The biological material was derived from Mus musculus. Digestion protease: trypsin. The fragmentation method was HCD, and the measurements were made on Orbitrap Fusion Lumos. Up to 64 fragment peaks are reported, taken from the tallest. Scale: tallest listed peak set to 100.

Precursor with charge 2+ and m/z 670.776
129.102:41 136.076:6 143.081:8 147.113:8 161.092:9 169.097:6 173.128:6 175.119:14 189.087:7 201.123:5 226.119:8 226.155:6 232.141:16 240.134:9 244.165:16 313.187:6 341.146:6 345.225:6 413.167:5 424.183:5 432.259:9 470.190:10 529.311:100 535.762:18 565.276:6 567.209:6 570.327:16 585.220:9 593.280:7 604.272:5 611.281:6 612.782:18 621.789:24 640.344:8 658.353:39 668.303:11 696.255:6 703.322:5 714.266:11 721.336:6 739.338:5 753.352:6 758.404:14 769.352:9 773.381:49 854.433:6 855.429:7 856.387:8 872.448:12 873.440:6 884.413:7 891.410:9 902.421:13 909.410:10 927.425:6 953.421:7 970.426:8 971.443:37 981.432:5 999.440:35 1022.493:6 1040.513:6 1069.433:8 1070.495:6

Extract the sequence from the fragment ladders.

The precursor at m/z 670.776 with charge 2+ has a neutral mass of 1339.537 Da.

With water plus a proton (19.018) as the starting point, the y ladder from the C-terminus reads:
y1 175.119: +156.101 = R
y2 232.141: +57.022 = G
y3 345.225: +113.084 = L/I
y4 432.259: +87.034 = S
y5 529.311: +97.052 = P
y6 658.353: +129.042 = E
y7 773.381: +115.028 = D
y8 902.421: +129.040 = E
y9 1069.433: +167.012 = S(+79.97)
From the final y ion to the full peptide (MH+): 271.11 = a gap that may be D + R (this step gives no order)

From these steps alone: (271.11 Da)S(+79.97)EDEPSLGR. Each L may be isoleucine.

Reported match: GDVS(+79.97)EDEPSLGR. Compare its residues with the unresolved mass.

GDV weighs 271.117, for the gap of 271.11.
The whole peptide comes to 1339.529 Da, against 1339.537 measured.

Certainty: firm, 99%
Annotation: 173.128 int. SL-CO, 175.119 y1, 201.123 int. SL, 232.141 y2, 341.146 b4-H3PO4, 345.225 y3, 432.259 y4, 470.190 b5-H3PO4, 529.311 y5, 535.762 y10-H3PO4^2+, 585.220 b6-H3PO4, 593.280 y11-H3PO4^2+, 621.789 p-H3PO4^2+, 640.344 y6-H2O, 658.353 y6, 714.266 b7-H3PO4, 773.381 y7, 884.413 y8-H2O, 902.421 y8, 971.443 y9-H3PO4, 1069.433 y9